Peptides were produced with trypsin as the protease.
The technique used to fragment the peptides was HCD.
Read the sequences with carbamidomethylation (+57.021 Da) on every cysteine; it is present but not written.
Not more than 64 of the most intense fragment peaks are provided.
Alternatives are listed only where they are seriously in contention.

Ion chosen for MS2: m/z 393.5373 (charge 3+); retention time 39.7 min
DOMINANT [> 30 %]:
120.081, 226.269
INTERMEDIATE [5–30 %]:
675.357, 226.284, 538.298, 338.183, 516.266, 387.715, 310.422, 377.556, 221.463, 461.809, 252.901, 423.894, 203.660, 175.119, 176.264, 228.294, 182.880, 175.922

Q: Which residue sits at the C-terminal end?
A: Arginine [R].

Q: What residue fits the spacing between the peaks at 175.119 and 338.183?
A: A difference of 163.064 is observed; it matches tyrosine (Y), residue mass 163.063.

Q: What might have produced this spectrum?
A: FGAEVHTVYR, very strong, 99%

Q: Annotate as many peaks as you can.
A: 175.119 -> y1+, 338.183 -> y2+, 538.298 -> y4+, 675.357 -> y5+, 387.715 -> y6++, 516.266 -> y9++, 120.081 -> Imm-F

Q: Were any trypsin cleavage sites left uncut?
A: No site was missed.

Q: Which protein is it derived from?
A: glutathione-disulfide reductase (CHLRE_09g396252v5, A0A2K3DEK4, Chlamydomonas reinhardtii), residues 241 to 250.

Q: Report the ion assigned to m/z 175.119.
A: mz=175.119; ion=y1+; description=the last residue (R), charge 1+